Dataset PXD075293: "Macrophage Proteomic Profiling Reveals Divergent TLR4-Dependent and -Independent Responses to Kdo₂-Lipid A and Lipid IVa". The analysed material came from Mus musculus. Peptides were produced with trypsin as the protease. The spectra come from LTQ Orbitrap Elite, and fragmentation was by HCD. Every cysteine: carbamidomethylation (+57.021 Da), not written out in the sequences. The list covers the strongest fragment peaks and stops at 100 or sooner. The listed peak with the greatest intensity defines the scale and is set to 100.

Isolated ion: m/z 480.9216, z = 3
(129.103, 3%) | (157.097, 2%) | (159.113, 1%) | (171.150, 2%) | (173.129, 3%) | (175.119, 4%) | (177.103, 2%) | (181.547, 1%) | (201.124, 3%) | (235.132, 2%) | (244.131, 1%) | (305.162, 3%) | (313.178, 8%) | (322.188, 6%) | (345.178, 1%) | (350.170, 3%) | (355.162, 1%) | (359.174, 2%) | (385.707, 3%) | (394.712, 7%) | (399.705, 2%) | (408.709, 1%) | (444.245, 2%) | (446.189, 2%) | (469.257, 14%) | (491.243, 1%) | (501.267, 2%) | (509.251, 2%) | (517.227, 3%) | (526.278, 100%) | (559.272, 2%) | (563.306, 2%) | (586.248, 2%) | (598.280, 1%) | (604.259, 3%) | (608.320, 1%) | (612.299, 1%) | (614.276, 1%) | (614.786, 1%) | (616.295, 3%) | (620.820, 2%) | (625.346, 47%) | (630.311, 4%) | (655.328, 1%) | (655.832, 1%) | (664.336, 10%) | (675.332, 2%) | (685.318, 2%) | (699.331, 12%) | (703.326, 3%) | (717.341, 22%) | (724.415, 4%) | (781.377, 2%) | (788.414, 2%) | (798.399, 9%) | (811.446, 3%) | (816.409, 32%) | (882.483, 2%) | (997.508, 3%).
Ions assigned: 175.12: y1+ +R; 322.19: y2+ +F; 469.26: y3+ +F; 235.13: y3++; 526.28: y4+ +G; 625.35: y5+ +V; 313.18: y5++; 724.42: y6+ +V; 811.45: y7+ +S; 882.48: y8+ +A; 997.51: y9+ +D; 563.31: y10++ +K; 620.82: y11++ +D; 664.34: y12++ +S; 201.12: b2+ +IS; 444.25: b4+ +DK; 559.27: b5+ +D; 630.31: b6+ +A; 717.34: b7+ +S; 359.17: b7++; 816.41: b8+ +V; 408.71: b8++; 305.16: y2-NH3+; 509.25: y4-NH3+; 608.32: y5-NH3+; 655.33: y12-H2O++; 612.30: b6-H2O+; 699.33: b7-H2O+; 350.17: b7-H2O++; 798.40: b8-H2O+; 399.71: b8-H2O++; 173.13: a2+; 788.41: a8+; 129.10: int VG-CO; 157.10: int VG; 244.13: int DK; 446.19: int SDKD; 655.83: y12-H2O++ isotope
Proposed peptide: ISDKDASVVGFFR [very high]
Molecular formula: C65H101N17O20
Error: +1.4 ppm
Matched intensity: 88%
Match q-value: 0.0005
Measured neutral mass: 1439.743 Da
Cleavage: one end was not made by the enzyme